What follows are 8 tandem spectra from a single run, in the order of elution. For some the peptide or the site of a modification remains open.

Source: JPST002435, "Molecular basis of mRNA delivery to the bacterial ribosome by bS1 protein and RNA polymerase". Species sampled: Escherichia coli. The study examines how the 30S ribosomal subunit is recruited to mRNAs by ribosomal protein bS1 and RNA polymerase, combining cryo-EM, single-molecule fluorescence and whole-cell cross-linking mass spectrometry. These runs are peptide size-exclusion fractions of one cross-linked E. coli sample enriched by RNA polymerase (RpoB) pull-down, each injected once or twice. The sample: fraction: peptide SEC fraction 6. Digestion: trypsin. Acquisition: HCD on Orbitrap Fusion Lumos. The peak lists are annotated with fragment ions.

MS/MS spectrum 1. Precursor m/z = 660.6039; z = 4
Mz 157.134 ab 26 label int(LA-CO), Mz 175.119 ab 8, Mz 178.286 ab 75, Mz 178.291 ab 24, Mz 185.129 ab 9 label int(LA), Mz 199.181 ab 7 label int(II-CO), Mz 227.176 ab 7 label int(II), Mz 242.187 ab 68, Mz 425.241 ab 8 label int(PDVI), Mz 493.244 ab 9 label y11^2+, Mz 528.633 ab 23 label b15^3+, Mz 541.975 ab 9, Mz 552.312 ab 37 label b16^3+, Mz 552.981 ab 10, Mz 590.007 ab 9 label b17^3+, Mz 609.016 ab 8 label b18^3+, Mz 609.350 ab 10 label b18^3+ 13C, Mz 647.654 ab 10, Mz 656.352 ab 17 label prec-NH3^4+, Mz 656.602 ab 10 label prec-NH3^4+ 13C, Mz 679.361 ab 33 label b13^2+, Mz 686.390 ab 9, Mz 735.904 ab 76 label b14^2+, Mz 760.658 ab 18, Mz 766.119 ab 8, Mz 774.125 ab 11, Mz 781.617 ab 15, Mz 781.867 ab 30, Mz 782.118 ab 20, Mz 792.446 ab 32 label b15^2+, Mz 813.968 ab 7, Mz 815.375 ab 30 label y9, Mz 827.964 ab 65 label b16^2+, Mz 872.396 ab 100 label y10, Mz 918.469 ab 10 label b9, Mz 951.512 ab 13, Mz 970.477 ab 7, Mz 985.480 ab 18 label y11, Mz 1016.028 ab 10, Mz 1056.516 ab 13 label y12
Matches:
* KGAELANSFKPDVIIALGGGSPMD(-h2o)AAK - 20%
* KGAELANSFKPDVIIALGGGS(-h2o)PMDAAK - 15%
* none of these - 65%
Same sequence; the site is what is uncertain.

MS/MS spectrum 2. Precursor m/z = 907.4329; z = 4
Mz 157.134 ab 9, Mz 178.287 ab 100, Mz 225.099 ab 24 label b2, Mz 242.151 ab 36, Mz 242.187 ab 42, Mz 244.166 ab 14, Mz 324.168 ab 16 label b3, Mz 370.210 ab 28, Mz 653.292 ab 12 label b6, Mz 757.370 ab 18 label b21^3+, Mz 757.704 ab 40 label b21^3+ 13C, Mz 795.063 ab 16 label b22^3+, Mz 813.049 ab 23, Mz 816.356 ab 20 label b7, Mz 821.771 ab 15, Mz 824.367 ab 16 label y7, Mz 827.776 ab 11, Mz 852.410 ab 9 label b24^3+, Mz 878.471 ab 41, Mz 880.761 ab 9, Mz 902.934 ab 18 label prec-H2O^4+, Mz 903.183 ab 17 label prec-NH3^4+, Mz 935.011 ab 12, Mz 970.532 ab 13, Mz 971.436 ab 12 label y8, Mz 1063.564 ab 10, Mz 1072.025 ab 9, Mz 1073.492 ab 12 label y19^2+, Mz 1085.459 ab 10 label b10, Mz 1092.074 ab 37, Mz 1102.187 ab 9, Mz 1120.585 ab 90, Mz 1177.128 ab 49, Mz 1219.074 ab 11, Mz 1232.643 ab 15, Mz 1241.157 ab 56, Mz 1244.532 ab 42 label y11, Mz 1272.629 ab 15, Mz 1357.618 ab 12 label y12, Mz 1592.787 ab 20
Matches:
* SHVEEAYPGDILGLHN(deam)HGTIQIGDTFTQGEMMK - 60%
* SHVEEAYPGDILGLHNHGTIQ(deam)IGDTFTQGEMMK - 20%
* SHVEEAYPGDILGLHNHGTIQIGDTFTQGEMMK picked at isotope +1 - 10%

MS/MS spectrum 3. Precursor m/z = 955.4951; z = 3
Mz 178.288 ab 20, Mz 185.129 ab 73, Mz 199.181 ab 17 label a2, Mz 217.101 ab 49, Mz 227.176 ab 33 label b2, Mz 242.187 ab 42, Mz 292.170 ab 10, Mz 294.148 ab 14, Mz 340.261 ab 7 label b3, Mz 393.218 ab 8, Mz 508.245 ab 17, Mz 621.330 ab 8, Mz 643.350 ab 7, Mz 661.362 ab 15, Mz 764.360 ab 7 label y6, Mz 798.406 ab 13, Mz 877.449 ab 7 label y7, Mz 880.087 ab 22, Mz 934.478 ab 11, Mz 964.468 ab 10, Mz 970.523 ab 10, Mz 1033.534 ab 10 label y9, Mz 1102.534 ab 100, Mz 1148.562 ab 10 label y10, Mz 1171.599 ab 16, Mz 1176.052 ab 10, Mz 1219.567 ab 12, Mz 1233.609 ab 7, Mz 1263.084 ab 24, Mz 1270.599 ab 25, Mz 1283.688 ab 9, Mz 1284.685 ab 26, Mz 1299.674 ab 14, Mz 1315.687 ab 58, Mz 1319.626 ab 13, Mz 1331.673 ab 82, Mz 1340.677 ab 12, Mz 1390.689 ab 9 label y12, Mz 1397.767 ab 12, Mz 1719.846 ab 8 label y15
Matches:
* ILLSSMLGC(cam)AVTEVEIDGVLHEYSTK - 40%
* none of these - 60%

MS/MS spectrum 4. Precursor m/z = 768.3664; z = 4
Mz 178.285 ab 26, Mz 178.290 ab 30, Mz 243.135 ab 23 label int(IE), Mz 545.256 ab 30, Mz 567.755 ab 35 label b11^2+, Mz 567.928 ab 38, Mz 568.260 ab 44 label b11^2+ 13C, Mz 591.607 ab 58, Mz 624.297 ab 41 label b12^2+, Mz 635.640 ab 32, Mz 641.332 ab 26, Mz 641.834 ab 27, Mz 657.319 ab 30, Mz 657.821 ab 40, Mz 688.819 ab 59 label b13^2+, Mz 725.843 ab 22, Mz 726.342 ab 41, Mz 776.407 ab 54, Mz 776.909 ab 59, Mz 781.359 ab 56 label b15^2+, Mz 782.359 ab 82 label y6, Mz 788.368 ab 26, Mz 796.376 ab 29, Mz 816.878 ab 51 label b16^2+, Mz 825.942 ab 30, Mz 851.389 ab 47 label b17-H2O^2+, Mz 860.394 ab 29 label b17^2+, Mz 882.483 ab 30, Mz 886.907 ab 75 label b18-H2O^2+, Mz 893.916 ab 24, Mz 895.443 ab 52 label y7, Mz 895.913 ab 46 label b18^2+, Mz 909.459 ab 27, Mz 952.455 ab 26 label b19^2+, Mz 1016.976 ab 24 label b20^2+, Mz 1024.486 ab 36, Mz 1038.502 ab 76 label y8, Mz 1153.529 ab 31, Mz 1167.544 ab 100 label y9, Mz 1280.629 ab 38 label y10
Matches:
* HMTADAAAHEVIEGQASALEE(me)LDDEYLK - 15%
* HMTADAAAHEVIEGQASALEELDDE(me)YLK - 10%
* none of these - 75%
Same sequence; the site is what is uncertain.

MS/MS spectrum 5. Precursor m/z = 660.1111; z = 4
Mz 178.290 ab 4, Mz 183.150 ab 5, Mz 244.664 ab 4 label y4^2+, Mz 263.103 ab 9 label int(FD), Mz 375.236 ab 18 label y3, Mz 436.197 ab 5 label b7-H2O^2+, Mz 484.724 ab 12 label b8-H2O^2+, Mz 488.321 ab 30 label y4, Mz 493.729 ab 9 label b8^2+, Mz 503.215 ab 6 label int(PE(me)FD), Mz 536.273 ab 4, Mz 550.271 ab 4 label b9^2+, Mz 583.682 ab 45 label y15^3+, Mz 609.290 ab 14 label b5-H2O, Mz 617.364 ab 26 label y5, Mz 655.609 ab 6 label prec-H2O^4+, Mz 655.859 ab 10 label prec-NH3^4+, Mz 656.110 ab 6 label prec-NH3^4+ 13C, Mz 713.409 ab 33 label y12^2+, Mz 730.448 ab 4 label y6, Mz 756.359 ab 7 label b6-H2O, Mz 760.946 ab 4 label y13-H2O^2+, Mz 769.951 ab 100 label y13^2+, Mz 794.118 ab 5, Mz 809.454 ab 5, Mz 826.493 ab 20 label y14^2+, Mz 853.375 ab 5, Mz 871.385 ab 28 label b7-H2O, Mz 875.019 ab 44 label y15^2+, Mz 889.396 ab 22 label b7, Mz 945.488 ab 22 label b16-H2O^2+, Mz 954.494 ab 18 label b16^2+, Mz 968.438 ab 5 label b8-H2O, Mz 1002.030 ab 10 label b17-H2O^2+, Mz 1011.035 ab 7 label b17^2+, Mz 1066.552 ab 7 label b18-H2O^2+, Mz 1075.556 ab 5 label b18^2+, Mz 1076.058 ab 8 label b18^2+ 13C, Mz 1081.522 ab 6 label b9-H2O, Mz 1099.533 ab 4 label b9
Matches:
* EEKPE(me)FDPILLRPVDDLELTVR - 10%
* E(me)EKPEFDPILLRPVDDLELTVR - 10%
* EE(me)KPEFDPILLRPVDDLELTVR - 10%
* none of these - 70%
Same sequence; the site is what is uncertain.

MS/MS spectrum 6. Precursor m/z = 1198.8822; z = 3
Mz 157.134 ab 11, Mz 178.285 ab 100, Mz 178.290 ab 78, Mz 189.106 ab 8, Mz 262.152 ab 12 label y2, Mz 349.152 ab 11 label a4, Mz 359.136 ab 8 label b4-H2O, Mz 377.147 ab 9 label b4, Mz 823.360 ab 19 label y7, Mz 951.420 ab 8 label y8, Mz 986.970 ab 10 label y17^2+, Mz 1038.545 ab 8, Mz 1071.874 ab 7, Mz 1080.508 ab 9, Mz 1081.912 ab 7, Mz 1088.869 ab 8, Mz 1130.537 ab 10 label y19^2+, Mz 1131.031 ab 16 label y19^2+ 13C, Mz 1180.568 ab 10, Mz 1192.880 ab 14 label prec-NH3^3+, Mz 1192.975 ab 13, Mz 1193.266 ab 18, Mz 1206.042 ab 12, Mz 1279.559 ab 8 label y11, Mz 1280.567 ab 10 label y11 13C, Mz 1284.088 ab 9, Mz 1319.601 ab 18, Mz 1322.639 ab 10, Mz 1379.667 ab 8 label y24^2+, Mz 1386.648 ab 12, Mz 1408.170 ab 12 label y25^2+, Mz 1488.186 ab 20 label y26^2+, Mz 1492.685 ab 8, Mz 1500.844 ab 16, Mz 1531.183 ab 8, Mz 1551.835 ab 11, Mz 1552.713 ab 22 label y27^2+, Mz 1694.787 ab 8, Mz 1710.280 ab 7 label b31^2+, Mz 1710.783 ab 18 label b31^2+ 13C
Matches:
* GDGFIEC(cam)GN(deam)GQVVTWC(cam)IGHLLEQAQPDAYDSR picked at isotope +1 - 65%
* GDGFIEC(cam)GNGQ(deam)VVTWC(cam)IGHLLEQAQPDAYDSR picked at isotope +1 - 20%

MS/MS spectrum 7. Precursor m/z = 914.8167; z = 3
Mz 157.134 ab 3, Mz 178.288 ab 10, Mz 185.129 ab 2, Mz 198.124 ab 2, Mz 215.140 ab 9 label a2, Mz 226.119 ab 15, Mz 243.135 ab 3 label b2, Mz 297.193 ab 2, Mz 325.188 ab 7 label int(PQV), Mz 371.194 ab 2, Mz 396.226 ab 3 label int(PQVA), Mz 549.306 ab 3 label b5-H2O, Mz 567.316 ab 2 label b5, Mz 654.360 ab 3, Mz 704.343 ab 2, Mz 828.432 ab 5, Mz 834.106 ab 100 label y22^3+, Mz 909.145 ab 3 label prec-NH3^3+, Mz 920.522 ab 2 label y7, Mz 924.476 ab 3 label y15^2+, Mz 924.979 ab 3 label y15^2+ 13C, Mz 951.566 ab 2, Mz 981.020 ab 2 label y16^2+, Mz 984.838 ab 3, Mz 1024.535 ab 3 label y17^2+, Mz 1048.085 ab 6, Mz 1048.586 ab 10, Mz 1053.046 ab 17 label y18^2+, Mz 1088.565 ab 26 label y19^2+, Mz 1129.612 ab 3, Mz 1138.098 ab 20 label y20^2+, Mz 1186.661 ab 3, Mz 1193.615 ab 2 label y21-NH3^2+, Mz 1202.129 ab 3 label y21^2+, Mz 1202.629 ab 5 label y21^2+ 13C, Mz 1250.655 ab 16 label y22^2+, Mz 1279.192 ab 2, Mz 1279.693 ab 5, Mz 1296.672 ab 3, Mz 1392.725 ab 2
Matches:
* EIPQVAGSLE(me)EALNELDLDREFLK - 20%
* EIPQVAGSLEEALNE(me)LDLDREFLK - 10%
* EIPQVAGSLEE(me)ALNELDLDREFLK - 10%
* none of these - 60%
Same sequence; the site is what is uncertain.

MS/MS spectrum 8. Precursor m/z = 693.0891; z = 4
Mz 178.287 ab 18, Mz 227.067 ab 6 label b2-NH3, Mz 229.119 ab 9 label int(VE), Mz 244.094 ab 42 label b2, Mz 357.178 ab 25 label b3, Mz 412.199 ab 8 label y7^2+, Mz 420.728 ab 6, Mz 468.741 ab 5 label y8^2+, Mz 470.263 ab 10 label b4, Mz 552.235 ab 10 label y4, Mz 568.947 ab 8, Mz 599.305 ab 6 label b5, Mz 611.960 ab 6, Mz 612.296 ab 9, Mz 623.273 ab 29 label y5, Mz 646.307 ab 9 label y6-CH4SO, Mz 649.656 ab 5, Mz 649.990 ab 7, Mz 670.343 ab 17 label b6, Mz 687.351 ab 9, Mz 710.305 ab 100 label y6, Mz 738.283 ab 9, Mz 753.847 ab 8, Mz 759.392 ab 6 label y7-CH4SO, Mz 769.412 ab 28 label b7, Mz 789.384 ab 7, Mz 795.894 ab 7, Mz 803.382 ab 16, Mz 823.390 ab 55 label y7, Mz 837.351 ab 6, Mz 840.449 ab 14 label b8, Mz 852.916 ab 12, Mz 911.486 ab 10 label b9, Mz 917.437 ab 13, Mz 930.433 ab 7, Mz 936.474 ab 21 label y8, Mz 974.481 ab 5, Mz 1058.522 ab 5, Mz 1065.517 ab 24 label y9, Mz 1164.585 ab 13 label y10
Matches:
* DQIIEAVAAMSVM(diox)DVVELISAM(ox)EEK - 45%
* DQIIEAVAAM(diox)SVMDVVELISAM(ox)EEK - 40%
* none of these - 15%
Same sequence; the site is what is uncertain.